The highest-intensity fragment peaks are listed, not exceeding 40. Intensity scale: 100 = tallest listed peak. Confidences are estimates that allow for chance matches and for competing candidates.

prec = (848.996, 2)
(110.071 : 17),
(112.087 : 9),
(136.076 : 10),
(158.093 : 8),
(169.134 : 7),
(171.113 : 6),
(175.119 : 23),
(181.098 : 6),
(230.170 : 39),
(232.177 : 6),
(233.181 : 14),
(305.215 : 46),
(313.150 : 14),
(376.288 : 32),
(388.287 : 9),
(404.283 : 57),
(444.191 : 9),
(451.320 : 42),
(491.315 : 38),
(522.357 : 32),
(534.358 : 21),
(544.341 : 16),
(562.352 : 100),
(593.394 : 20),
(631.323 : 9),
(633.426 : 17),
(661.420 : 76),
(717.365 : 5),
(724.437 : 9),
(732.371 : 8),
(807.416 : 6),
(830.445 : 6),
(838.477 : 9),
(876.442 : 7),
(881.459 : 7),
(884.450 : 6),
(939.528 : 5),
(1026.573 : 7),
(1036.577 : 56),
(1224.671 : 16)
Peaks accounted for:
- 451.32: y1 +K(tmtpro)
- 522.36: y2 +A
- 593.39: y3 +A
- 724.44: y4 +M
- 838.48: y5 +N
- 939.53: y6 +T
- 1036.58: y7 +P
- 404.28: b1 +(tmtpro)-V
- 491.32: b2 +S
- 562.35: b3 +A
- 661.42: b4 +V
- 544.34: b3-18
- 376.29: a1
- 534.36: a3
- 633.43: a4
- 171.11: int AV
- 313.15: int PTN
- 444.19: int PTNM
- 305.22: intact tag
Putative peptide: (tmtpro)-VSAVPTNMAAK(tmtpro) (0.99)
Modifications: a TMTpro tag on the N-terminus and a TMTpro tag on K11; Molecular formula: C62[13C]14H131N15[15N]4O21S; Matched intensity: 73%; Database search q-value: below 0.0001; Taxon: Homo sapiens; Neutral mass: 1695.977 Da

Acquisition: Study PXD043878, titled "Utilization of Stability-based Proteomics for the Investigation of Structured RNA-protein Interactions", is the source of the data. The sample was prepared from Homo sapiens. Recorded for this sample: strain: LNCaP; material: nuclear lysate. Enzyme: trypsin. Instrument used: Orbitrap Exploris 480. Fragmentation used: HCD.